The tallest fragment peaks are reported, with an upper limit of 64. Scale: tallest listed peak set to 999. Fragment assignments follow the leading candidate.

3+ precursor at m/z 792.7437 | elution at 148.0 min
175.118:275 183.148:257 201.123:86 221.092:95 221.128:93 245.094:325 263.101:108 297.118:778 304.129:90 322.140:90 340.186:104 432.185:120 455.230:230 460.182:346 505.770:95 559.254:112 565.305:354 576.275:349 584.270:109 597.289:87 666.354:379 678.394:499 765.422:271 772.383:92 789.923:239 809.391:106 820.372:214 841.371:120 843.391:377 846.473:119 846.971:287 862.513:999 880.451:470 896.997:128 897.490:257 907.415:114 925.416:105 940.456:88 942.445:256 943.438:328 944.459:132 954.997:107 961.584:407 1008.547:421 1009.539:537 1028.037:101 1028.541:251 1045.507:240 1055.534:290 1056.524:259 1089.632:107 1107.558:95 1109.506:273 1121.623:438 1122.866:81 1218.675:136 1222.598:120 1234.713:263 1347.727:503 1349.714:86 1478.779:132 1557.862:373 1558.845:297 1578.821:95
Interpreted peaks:
175.118	y1
666.354	y5
765.422	y6
880.451	y7
1008.547	y8
1121.623	y9
1234.713	y10
789.923	y13^2
846.473	y14^2
896.997	y15^2
1028.037	y17^2
221.092	b2
322.140	b3
304.129	b3-H2O
Ranked matches:
1. YGTFDTLTDQLLKDVSYIQR	99%
Modified residues: none
Matched intensity: 22%
Backbone bonds with an ion: 12 of 19
Protein: HLCS (MEDL_61781, A0A8S3V5V8)
Neutral mass: 2375.209 Da
Order not fixed by the main ion series: Y1-G2, F4-D5, T8-Q10, S16-Q19
Another precursor seems to contribute: QGQYVPM[+15.9949]PIEEQVAIIYAGVR [z=3] - y5 565.305, b5 576.275, y6 678.394, y8 862.513, y9 961.584, y10 1089.632, y11 1218.675, y12 1347.727, y14 1557.862

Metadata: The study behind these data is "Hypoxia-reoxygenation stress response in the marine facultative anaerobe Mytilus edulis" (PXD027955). Organism: Mytilus edulis. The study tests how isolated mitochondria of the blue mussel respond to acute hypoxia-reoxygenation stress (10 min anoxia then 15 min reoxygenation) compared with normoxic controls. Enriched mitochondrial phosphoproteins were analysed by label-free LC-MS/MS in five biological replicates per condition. The sample: material: digestive gland mitochondria; extract: phosphoprotein enrichment; treatment: normoxic control. Protease for the digest: trypsin. Mass spectrometer: Q Exactive.